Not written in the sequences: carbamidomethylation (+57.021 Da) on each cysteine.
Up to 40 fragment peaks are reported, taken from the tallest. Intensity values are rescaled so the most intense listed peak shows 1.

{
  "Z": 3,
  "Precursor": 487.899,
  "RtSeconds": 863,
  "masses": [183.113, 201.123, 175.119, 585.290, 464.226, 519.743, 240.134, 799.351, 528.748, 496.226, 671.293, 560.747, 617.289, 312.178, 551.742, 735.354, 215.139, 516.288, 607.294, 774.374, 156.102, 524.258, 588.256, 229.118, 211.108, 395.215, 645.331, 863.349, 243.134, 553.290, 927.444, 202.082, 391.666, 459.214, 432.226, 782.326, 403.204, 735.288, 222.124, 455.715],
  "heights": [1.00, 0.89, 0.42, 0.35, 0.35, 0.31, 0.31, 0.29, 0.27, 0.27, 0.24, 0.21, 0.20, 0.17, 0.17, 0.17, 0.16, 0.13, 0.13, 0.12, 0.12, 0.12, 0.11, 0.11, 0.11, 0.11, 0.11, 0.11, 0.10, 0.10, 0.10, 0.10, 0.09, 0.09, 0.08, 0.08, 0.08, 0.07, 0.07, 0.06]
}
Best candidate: EVLEKQM[+15.9949]EM[+15.9949]HR - 0.99
Theoretical neutral mass: 1460.6752 Da
Matched intensity: 59%
Fragment matches:
175.119	y1
312.178	y2
459.214	y3
588.256	y4
735.288	y5
863.349	y6
496.226	y7++
560.747	y8++
617.289	y9++
229.118	b2
395.215	y3-CH4SO
524.258	y4-CH4SO
671.293	y5-CH4SO
799.351	y6-CH4SO
927.444	y7-CH4SO
464.226	y7-CH4SO++
528.748	y8-CH4SO++
551.742	y8-H2O++
585.290	y9-CH4SO++
211.108	b2-H2O
201.123	a2

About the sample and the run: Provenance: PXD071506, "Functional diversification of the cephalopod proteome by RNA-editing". Species in the dataset: Homo sapiens and Doryteuthis pealeii. Protease for the digest: trypsin. Data were collected with HCD fragmentation on Orbitrap Exploris 480.